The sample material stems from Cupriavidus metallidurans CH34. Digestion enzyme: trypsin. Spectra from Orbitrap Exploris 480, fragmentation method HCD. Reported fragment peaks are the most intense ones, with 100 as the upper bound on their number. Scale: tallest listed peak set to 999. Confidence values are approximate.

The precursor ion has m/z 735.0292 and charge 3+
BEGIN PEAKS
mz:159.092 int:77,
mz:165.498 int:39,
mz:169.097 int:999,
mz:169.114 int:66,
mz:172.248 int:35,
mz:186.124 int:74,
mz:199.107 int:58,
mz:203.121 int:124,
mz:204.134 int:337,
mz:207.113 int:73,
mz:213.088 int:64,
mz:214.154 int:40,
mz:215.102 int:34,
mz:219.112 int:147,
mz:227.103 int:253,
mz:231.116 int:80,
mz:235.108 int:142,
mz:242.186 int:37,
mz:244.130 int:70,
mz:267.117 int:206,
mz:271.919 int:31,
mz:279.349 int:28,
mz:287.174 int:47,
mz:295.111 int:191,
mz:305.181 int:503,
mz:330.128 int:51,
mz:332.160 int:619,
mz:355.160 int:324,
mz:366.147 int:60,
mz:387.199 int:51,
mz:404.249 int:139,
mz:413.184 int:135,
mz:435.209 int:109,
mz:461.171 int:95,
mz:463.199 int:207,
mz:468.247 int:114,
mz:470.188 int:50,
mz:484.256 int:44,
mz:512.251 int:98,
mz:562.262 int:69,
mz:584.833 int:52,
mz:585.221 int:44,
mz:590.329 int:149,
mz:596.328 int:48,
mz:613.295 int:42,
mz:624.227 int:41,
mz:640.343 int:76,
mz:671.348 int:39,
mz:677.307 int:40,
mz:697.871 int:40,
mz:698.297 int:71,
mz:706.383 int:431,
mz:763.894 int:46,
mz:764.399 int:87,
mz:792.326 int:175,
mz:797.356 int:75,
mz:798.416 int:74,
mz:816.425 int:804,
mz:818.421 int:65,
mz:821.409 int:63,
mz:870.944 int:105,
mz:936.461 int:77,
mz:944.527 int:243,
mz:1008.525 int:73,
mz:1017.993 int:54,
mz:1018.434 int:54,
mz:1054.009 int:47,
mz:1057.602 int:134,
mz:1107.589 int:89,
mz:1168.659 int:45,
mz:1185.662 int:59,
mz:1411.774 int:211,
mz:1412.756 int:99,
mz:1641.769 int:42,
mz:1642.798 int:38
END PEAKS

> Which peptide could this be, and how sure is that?
PAYMVDDPEQLKPEWVTGK (near certain)

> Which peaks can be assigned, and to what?
159.09 = immonium W, 169.10 = b2, 186.12 = y2-H2O, 199.11 = int(PE-CO), 203.12 = int(MV-CO), 204.13 = y2, 207.11 = int(AY-CO), 213.09 = int(DP), 215.10 = int(VD), 227.10 = int(PE), 231.12 = int(MV), 235.11 = int(AY), 242.19 = int(LK), 267.12 = int(YM-CO), 287.17 = y3-H2O, 295.11 = int(YM), 305.18 = y3, 330.13 = int(VDD), 332.16 = b3, 355.16 = int(PEQ), 366.15 = int(AYM), 387.20 = int(WVT), 404.25 = y4, 413.18 = int(PEW), 435.21 = a4, 461.17 = int(MVDD), 463.20 = b4, 468.25 = int(PEQL), 470.19 = int(DPEQ), 512.25 = int(PEWV), 590.33 = y5, 613.30 = int(PEWVT), 697.87 = y12-NH3++, 706.38 = y12++, 763.89 = y13++, 792.33 = b7, 798.42 = y7-H2O, 816.43 = y7, 821.41 = y14++, 870.94 = y15++, 936.46 = y16++, 944.53 = y8, 1017.99 = y17++, 1057.60 = y9, 1185.66 = y10

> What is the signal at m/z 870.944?
Assignment for m/z 870.944: y15++, i.e. the last 15 residues (VDDPEQLKPEWVTGK), charge 2+.